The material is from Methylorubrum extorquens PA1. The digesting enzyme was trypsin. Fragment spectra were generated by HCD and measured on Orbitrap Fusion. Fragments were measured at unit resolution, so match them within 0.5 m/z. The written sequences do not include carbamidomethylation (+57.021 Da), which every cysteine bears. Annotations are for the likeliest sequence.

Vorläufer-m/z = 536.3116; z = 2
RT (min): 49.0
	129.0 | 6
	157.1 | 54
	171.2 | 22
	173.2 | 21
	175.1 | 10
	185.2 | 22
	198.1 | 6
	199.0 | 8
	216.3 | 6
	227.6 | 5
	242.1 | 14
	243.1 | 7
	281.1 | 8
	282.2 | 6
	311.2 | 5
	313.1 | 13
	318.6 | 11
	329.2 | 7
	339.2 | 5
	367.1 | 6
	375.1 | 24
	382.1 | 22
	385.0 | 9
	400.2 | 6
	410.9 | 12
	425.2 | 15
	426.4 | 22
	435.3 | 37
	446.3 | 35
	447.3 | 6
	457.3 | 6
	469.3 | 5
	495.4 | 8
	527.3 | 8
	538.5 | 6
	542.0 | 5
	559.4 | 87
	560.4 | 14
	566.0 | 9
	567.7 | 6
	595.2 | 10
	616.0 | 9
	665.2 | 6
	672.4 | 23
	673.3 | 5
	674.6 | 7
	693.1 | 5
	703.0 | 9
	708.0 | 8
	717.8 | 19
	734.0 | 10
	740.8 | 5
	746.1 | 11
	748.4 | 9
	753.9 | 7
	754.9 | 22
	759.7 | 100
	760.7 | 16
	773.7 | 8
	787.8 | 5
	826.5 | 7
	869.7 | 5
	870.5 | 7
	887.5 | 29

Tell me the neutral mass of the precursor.
Subtract 1.00728 from the m/z and multiply the result by 2: 1070.609 Da.

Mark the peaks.
* 759.7 = y_7
* 559.4 = y_5
* 157.1 = a_2 or y_1-H2O
* 435.3 = y_8-H2O²⁺
* 446.3 = y_4
* 887.5 = y_8
* 375.1 = y_3
* 672.4 = y_6
* 185.2 = b_2
* 760.7 = y_7 M+1
* 560.4 = y_5 M+1
* 313.1 = b_3
* 175.1 = y_1
* 527.3 = parent-H2O²⁺
* 495.4 = b_5-H2O
* 870.5 = y_8-NH3
* 400.2 = b_4
* 447.3 = y_4 M+1
* 673.3 = y_6 M+1

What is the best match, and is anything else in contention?
#1 ALQSILAAER 99%

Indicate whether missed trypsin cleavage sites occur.
It has none.

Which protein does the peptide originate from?
Guanylate kinase (gmk, A0A1S1P5K1), residues 190 to 199.

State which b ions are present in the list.
b2, b3 and b4.